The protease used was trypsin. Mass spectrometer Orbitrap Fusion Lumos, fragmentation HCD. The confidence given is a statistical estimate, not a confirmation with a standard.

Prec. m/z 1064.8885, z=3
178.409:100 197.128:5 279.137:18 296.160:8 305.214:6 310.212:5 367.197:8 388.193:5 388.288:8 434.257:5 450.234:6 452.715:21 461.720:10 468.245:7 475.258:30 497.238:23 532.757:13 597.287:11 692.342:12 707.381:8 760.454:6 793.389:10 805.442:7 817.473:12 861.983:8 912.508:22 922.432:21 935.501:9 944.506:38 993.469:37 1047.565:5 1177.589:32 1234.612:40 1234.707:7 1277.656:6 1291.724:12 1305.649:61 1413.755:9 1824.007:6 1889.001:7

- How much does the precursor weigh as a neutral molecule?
  3191.644 Da = 3 × (m/z − 1.00728).

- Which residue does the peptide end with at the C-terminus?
  M = methionine.

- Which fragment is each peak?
  - 279.137: y2 +LM[Oxidation]
- 475.258: y4 +PV
- 1234.707: y8
- 1291.724: y9 +G
- 944.506: y15++
- 434.257: b1 +[TMTpro]-E
- 692.342: b3 +EE
- 793.389: b4 +T
- 922.432: b5 +E
- 993.469: b6 +A
- 1177.589: b8 +AI
- 1234.612: b9 +G
- 1305.649: b10 +A
- 1824.007: y15-CH4SO
- 912.508: y15-CH4SO++
- 935.501: y15-H2O++
- 1277.656: a10
- 197.128: PV internal
- 296.160: PPT internal
- 310.212: PVL internal
- 367.197: APPT internal
- 468.245: PPTAT internal
- 597.287: PPTATE internal
- 760.454: PETK[TMTpro] internal
- 305.214: tag ion

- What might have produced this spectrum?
  [TMTpro]-EEETEAAIGAPPTATEGPETK[TMTpro]PVLM[Oxidation]
Certainty: very high
Next best: none

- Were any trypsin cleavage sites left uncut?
  No site was missed.

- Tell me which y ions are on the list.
  y2, y4, y8, y9 and y15.

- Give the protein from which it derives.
  Transcription intermediary factor 1-beta (TRIM28, Q13263), residues 555 to 579.

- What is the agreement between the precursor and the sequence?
  The error is +1.0 ppm relative to the theoretical m/z of 1064.8874.